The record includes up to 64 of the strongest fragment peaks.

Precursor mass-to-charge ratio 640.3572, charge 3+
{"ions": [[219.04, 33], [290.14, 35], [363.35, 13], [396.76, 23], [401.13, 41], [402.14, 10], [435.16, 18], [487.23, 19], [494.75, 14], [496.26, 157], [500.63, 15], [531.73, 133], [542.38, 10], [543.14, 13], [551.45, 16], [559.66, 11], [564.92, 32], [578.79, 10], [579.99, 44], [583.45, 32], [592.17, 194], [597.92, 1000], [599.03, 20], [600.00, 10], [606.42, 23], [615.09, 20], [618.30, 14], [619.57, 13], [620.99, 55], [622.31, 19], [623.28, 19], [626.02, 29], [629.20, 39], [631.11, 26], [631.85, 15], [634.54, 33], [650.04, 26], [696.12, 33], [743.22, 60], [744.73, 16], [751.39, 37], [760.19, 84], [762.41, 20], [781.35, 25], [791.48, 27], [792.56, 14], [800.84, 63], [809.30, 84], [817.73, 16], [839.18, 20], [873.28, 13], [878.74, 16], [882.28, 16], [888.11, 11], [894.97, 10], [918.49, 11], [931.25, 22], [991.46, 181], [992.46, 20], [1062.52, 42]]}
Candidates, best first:
#1 REDITFPIRPYVERK (99%)
PTMs: none
Monoisotopic mass: 1918.0425 Da
Mass error: +3.8 ppm
Explained intensity: 16%
Cleavages seen: 3 of 14
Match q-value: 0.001
Organism: Acidithiobacillus caldus
Observed mass: 1918.050 Da
Peak identities: y6+ (791.48), y12++ (760.19), b3+ (401.13), b9++ (564.92), b13++ (809.30), b4-H2O+ (496.26), precursor-H2O+++ (634.54), b3+ M+1 (402.14), y6+ M+1 (792.56)

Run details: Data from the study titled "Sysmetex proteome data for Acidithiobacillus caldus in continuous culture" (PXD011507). Species sampled: Acidithiobacillus caldus. Experimental condition: strain: DSM 8584; genome: GCF_000175575.2; setting: axenic continuous culture, 38 °C; medium: Mackintosh basal salt medium with 5 mM potassium tetrathionate, pH 2.0. The digesting enzyme was trypsin. MS2 spectra: CID, acquired on LTQ Orbitrap Elite. Fragment m/z values are accurate only to about 0.5.